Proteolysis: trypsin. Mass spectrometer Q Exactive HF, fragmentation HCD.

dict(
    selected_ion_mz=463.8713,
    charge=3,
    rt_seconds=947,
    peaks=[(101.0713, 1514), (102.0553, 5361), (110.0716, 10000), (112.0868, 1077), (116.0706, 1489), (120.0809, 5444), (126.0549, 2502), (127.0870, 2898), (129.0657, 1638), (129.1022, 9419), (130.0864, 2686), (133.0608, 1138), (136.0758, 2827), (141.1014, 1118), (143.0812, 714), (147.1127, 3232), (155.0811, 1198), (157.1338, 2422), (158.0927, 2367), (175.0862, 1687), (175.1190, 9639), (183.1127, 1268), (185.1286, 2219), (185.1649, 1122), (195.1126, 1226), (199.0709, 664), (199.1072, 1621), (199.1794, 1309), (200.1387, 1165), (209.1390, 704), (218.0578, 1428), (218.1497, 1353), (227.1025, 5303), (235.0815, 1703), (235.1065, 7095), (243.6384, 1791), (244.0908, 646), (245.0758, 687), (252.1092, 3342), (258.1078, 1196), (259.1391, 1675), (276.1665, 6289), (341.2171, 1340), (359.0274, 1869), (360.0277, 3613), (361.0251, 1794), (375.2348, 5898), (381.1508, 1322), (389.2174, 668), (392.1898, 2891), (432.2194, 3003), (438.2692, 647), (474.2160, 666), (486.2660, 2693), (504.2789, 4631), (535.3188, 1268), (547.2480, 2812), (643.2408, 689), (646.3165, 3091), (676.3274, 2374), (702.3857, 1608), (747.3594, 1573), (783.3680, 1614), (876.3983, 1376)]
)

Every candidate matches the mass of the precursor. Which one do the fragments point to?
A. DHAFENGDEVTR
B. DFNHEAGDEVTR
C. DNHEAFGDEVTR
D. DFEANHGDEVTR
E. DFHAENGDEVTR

Answer: B
Totals of matched b and y ions: 5 for A, 8 for B, 5 for C, 5 for D and 5 for E.

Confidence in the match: 99%
Identified fragments: [(102.0553, "imm. E"), (110.0716, "imm. H"), (112.0868, "imm. R-17"), (120.0809, "imm. F"), (158.0927, "y1-17"), (175.1190, "y1"), (235.1065, "a2"), (243.6384, "y4-18^2"), (244.0908, "internal AGD"), (258.1078, "internal EAG"), (259.1391, "y2-17"), (276.1665, "y2"), (375.2348, "y3"), (381.1508, "internal NHE"), (486.2660, "y4-18"), (504.2789, "y4"), (643.2408, "b5"), (676.3274, "y6"), (747.3594, "y7"), (876.3983, "y8")]